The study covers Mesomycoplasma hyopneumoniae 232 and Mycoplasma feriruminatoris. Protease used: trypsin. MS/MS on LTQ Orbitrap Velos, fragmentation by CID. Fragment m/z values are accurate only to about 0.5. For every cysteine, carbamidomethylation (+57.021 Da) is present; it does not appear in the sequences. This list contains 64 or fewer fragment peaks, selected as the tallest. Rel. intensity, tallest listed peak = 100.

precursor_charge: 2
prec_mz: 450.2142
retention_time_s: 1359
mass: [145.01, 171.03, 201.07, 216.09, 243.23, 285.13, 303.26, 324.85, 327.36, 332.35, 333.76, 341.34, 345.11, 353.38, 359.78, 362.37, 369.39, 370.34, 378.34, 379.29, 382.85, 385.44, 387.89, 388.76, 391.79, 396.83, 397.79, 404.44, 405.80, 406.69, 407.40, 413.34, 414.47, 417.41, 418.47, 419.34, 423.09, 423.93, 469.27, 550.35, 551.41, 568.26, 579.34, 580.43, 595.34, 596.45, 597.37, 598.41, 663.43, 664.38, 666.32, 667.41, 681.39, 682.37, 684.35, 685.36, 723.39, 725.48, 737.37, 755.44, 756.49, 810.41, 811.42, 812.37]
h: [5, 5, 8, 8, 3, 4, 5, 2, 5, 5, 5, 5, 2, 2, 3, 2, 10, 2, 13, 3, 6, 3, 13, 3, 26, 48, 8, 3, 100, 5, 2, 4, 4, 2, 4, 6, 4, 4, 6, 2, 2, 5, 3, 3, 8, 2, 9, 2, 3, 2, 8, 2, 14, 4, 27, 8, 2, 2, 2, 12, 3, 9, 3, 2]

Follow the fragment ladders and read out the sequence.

The precursor ion (m/z 450.2142, charge 2+) has a neutral mass of 898.414 Da.

For the y series, read from the C-terminus and start from water plus a proton (19.018):
y(n) 469.27: +450.25 = residues left unassigned
y(n) 597.37: +128.10 = K/Q
y(n) 684.35: +86.98 = S
y(n) 755.44: +71.09 = A
How far from the last y ion to MH+? 143.98 = a gap consistent with G + S

b series, N-terminal end first, starting from the mass of a proton (1.007):
b2 145.01: +144.00 = a gap consistent with G + S
b3 216.09: +71.08 = A
b4 303.26: +87.17 = S
b6 568.26: +265.00 = a gap consistent with H + K/Q
b7 681.39: +113.13 = L/I
b8 810.41: +129.02 = E
Taking water and the last b ion from MH+ leaves 71.00 = A

b 568.26 plus y 469.27 differs from the neutral mass plus two protons by 137.10 = H

These steps get as far as <gap 144.00>AS(K/Q)HLEA, leaving the gaps open. L is written for L/I.

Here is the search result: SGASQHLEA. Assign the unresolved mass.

144.00: SG, 144.053 by calculation
Peptide mass: 898.414 Da (calculated).

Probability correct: 99%
What each peak is: b8^2+ = 405.80 | b8-H2O^2+ = 396.83 | y6 = 684.35 | b7 = 681.39 | y7^2+ = 378.34 | y7 = 755.44 | y7-H2O^2+ = 369.39 | y5 = 597.37 | b8 = 810.41 | y6-H2O = 666.32 | y6 iso1 = 685.36 | b3 = 216.09 | y2-H2O = 201.07 | y4 = 469.27 | b2 = 145.01 | b6 = 568.26 | b4 = 303.26 | b7 iso1 = 682.37 | b4-H2O = 285.13 | b8 iso1 = 811.42 | y5-H2O = 579.34 | y7 iso1 = 756.49 | b7-H2O = 663.43 | y7-H2O = 737.37 | y5 iso1 = 598.41